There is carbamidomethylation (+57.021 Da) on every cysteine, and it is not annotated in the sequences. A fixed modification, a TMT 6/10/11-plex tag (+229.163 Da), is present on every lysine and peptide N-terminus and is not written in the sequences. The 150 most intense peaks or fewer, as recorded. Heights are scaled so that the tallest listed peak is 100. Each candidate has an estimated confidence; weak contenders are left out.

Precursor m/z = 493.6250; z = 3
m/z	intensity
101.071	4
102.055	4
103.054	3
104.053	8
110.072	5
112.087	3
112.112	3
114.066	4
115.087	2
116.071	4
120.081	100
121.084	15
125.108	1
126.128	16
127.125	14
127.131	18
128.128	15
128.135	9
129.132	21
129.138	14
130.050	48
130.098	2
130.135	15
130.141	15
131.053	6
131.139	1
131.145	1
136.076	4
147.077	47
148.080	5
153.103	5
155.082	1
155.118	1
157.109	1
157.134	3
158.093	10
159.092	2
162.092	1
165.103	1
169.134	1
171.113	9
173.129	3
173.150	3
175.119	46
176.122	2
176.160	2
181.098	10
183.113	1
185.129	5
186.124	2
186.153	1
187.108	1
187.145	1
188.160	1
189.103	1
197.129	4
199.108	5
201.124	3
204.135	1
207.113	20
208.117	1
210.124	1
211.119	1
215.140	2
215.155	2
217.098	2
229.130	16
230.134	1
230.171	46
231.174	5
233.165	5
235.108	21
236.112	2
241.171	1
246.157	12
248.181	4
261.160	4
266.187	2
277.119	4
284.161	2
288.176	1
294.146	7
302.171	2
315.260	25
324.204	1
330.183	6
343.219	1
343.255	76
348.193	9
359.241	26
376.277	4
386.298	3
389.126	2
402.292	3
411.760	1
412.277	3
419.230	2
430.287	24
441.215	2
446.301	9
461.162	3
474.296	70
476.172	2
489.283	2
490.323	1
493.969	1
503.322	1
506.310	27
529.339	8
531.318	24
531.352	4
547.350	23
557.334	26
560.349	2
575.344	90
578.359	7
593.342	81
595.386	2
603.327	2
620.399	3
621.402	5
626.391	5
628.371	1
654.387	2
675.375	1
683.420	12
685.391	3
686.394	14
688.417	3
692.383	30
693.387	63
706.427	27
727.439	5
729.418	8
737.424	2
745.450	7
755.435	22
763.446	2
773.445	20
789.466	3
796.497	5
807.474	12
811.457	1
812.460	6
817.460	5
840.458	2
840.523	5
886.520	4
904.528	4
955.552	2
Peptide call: LMTPTLSFLAR - confident, 99%
Elemental formula: C65[13C]4H116N15[15N]O17S
Theoretical neutral mass: 1477.8530 Da
Mass error: +0.1 ppm
Organism: Homo sapiens
Fragment ions: 175.119 = y1, 246.157 = y2, 359.241 = y3, 506.310 = y4, 593.342 = y5, 706.427 = y6, 807.474 = y7, 904.528 = y8, 343.255 = b1, 474.296 = b2, 575.344 = b3, 773.445 = b5, 157.109 = y1-H2O, 158.093 = y1-NH3, 229.130 = y2-NH3, 489.283 = y4-NH3, 688.417 = y6-H2O, 789.466 = y7-H2O, 557.334 = b3-H2O, 654.387 = b4-H2O, 755.435 = b5-H2O, 955.552 = b7-H2O, 315.260 = a1, 446.301 = a2, 547.350 = a3, 745.450 = a5, 157.134 = internal LA-CO, 171.113 = internal TP-CO, 173.129 = internal LS-CO, 181.098 = internal TP-H2O, 183.113 = internal LS-H2O, 185.129 = internal LA, 187.145 = internal TL-CO, 197.129 = internal TL-H2O, 199.108 = internal TP, 201.124 = internal LS, 207.113 = internal SF-CO, 215.140 = internal TL, 217.098 = internal SF-H2O, 233.165 = internal FL-CO, 235.108 = internal SF, 261.160 = internal FL, 284.161 = internal TLS-H2O, 302.171 = internal TLS, 330.183 = internal LSF-H2O, 348.193 = internal LSF, 419.230 = internal SFLA, 104.053 = imm M, 112.087 = imm R-NH3, 120.081 = imm F, 230.171 = tag ion, 126.128 = reporter ion, 127.125 = reporter ion, 127.131 = reporter ion, 128.128 = reporter ion, 128.135 = reporter ion, 129.132 = reporter ion, 129.138 = reporter ion, 130.135 = reporter ion, 130.141 = reporter ion, 131.139 = reporter ion, 131.145 = reporter ion, 121.084 = imm F M+1, 176.122 = y1 M+1, 208.117 = internal SF-CO M+1, 230.134 = y2-NH3 M+1, 231.174 = tag ion M+1, 236.112 = internal SF M+1

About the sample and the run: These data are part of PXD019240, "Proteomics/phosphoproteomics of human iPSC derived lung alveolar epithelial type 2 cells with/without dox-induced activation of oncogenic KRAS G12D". The sample under study is from Homo sapiens. Sample details: strain: iPSC line with NKX2-1 GFP and SFTPC tdTomato reporters; material: iPSC-derived alveolar epithelial type 2 cells; genotype: doxycycline-inducible KRAS G12D in AAVS1; extract: whole proteome; tmt mix: doxycycline vs vehicle. Peptides were generated by digestion with trypsin. Instrument used: Q Exactive HF-X. These are deconvoluted peaks, so an ion of higher charge, the precursor included, can appear at its 1+ m/z.